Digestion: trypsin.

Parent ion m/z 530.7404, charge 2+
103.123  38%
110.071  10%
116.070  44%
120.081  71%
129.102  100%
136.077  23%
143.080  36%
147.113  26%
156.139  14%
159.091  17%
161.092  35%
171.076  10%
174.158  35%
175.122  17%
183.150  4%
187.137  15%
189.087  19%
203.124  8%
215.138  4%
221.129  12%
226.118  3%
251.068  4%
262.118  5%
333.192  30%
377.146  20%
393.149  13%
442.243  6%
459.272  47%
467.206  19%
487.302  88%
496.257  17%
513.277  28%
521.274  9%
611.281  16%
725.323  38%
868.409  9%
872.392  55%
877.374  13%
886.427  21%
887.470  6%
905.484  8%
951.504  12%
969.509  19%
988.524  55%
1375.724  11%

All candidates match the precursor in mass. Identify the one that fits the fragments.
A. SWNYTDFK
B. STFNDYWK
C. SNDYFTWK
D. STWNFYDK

Option B, STFNDYWK.

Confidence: firm
Peak identities: 129.102 [y1-18] | 120.081 [immonium F] | 872.392 [y6] | 725.323 [y5] | 161.092 [a2] | 333.192 [y2] | 147.113 [y1] | 136.077 [immonium Y] | 377.146 [internal FND] | 189.087 [b2] | 496.257 [y3] | 159.091 [immonium W] | 611.281 [y4] | 171.076 [b2-18]